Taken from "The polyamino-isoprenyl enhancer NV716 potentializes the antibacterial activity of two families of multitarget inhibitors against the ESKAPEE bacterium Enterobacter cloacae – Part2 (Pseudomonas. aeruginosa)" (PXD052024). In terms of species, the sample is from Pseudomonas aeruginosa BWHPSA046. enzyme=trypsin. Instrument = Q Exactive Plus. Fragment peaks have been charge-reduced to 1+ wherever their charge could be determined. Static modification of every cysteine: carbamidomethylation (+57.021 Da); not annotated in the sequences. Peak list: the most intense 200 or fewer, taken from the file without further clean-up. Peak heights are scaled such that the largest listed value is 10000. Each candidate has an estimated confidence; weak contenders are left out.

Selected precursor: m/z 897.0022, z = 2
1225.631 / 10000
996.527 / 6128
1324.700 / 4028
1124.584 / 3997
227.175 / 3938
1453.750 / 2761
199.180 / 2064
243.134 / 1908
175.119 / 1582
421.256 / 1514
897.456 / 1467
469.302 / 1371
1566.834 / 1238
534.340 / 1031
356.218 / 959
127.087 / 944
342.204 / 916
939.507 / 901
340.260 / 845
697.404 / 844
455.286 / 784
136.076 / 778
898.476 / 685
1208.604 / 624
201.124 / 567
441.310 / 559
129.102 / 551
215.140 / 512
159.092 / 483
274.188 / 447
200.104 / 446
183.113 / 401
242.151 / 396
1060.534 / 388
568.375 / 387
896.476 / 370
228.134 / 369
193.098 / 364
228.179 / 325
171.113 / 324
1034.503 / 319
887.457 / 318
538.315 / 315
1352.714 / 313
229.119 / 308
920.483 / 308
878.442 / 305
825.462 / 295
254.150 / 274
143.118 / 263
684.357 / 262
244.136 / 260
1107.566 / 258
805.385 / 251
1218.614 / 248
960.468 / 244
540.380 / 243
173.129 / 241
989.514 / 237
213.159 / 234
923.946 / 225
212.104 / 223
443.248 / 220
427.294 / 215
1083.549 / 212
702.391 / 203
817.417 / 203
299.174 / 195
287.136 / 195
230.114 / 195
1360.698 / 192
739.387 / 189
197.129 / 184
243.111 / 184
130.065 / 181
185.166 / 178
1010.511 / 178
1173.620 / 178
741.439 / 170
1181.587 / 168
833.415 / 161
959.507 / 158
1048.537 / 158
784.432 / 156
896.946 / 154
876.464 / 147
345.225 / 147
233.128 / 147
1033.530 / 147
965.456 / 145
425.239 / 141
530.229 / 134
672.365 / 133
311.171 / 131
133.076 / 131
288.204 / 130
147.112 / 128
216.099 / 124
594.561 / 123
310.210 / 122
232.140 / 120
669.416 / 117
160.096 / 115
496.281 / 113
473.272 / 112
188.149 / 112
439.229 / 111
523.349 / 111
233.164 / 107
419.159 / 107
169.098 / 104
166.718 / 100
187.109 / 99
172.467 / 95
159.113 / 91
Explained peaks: 175.119 = y1 | 274.188 = y2 | 421.256 = y3 | 534.340 = y4 | 697.404 = y5 | 825.462 = y6 | 939.507 = y7 | 996.527 = y8 | 1124.584 = y9 | 1225.631 = y10 | 1324.700 = y11 | 1453.750 = y12 | 1566.834 = y13 | 227.175 = b2 | 340.260 = b3 | 469.302 = b4 | 568.375 = b5 | 669.416 = b6 | 1107.566 = y9-NH3 | 1208.604 = y10-NH3 | 199.180 = a2 | 441.310 = a4 | 540.380 = a5 | 173.129 = internal VT-CO | 183.113 = internal VT-H2O | 201.124 = internal VT | 212.104 = internal TQ-H2O | 215.140 = internal LE-CO | 229.119 = internal EV | 230.114 = internal TQ | 243.111 = internal NQ | 243.134 = internal LE | 287.136 = internal TQG | 342.204 = internal LEV | 356.218 = internal LLE | 443.248 = internal LEVT | 455.286 = internal LLEV | 136.076 = imm Y | 228.179 = b2 isotope | 244.136 = internal LE isotope
Putative IDs:
1. LLLEVTQGNQYLFVR	0.99
Error: +0.9 ppm
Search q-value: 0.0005
Species: Pseudomonas aeruginosa
Order not shown by the fragments: none